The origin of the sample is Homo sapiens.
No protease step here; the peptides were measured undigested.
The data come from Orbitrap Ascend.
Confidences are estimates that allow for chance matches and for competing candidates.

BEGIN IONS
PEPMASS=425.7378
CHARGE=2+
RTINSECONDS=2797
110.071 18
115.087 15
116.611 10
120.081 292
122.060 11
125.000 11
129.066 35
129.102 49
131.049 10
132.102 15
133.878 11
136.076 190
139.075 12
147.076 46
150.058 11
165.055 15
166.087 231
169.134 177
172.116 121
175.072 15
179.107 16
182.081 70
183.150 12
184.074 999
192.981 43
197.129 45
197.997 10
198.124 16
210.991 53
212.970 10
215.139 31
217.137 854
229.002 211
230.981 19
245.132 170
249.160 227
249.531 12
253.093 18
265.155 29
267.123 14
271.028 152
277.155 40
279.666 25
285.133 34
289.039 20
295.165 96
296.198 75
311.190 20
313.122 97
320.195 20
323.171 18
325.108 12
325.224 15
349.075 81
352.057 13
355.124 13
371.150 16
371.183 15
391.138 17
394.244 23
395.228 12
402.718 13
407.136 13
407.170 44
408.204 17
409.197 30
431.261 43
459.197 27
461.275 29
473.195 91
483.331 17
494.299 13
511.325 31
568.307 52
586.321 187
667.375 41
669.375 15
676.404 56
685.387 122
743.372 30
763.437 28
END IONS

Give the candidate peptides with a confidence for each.
SSSKPVVF, probability 0.95

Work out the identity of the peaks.
120.081 -> imm(F); 147.076 -> a2; 166.087 -> y1; 175.072 -> b2; 265.155 -> y2; 461.275 -> y4; 568.307 -> b6-H2O; 586.321 -> b6; 667.375 -> b7-H2O; 676.404 -> y6; 685.387 -> b7; 763.437 -> y7

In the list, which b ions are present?
b2, b6 and b7.

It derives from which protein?
Transcription factor E2F5 (E2F5, Q15329), residues 234 to 241.